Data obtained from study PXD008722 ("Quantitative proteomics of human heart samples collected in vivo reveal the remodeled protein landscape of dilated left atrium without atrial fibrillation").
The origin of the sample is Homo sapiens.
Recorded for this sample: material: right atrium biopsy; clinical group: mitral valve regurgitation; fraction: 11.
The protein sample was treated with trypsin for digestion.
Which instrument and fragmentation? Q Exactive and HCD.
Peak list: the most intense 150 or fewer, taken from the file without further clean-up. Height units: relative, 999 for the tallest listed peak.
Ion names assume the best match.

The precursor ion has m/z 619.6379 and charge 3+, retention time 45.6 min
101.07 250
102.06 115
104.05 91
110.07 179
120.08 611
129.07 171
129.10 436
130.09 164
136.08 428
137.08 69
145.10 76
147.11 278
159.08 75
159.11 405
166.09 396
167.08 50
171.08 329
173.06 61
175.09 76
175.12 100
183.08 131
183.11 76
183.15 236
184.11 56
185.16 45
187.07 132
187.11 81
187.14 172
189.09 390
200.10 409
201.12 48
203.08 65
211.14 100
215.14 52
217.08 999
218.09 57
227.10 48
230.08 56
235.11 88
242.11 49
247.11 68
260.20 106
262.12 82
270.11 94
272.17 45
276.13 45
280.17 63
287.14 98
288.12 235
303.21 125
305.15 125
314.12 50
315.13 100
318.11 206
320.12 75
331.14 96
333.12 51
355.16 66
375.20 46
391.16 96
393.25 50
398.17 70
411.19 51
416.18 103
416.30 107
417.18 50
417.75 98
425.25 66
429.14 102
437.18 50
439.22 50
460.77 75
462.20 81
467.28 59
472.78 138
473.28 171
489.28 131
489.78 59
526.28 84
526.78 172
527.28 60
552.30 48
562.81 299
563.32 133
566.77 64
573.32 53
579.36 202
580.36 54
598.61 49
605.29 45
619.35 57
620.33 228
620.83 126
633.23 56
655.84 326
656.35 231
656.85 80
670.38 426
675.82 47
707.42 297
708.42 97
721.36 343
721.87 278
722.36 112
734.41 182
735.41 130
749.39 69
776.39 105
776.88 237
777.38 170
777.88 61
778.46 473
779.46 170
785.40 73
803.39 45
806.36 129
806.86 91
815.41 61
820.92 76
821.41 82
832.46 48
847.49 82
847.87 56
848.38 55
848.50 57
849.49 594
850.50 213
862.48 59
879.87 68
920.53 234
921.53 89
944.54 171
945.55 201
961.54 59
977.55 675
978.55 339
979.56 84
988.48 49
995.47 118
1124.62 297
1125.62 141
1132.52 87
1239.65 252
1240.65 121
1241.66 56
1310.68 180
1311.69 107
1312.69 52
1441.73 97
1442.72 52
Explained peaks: 147.11 is y1, 303.21 is y2, 416.30 is y3, 579.36 is y4, 707.42 is y5, 778.46 is y6, 849.49 is y7, 425.25 is y7++, 920.53 is y8, 460.77 is y8++, 977.55 is y9, 489.28 is y9++, 1124.62 is y10, 562.81 is y10++, 1239.65 is y11, 1310.68 is y12, 655.84 is y12++, 1441.73 is y13, 721.36 is y13++, 785.40 is y14++, 820.92 is y15++, 217.08 is b2, 288.12 is b3, 416.18 is b4, 129.10 is y1-H2O, 130.09 is y1-NH3, 832.46 is y7-NH3, 776.39 is y14-H2O++, 776.88 is y14-NH3++, 270.11 is b3-H2O, 398.17 is b4-H2O, 189.09 is a2, 129.07 is int. GA, 159.08 is int. DA-CO, 175.09 is int. MA-CO, 187.07 is int. DA, 200.10 is int. AQ, 203.08 is int. MA, 276.13 is int. FGA, 315.13 is int. DAQ, 318.11 is int. MAD, 320.12 is int. DFG, 331.14 is int. AQM, 391.16 is int. ADFG, 101.07 is Q immonium, 104.05 is M immonium, 120.08 is F immonium, 136.08 is Y immonium, 137.08 is Y immonium isotope, 218.09 is b2 isotope, 417.18 is b4 isotope, 489.78 is y9++ isotope, 563.32 is y10++ isotope, 580.36 is y4 isotope, 656.35 is y12++ isotope, 656.85 is y12++ 2nd isotope, 708.42 is y5 isotope, 721.87 is y13++ isotope, 722.36 is y13++ 2nd isotope, 777.38 is y14-NH3++ isotope, 777.88 is y14-NH3++ 2nd isotope, 779.46 is y6 isotope, 821.41 is y15++ isotope, 850.50 is y7 isotope, 921.53 is y8 isotope, 978.55 is y9 isotope, 979.56 is y9 2nd isotope, 1125.62 is y10 isotope, 1240.65 is y11 isotope, 1311.69 is y12 isotope, 1312.69 is y12 2nd isotope, 1442.72 is y13 isotope
Sequence: TDAQMADFGAAAQYLRK (99%)
Modifications: none
Calculated mass: 1855.8887 Da
Intensity explained: 64%
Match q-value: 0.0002
Protein match: Myosin-6 (MYH6, P13533)
Protein's organism: Homo sapiens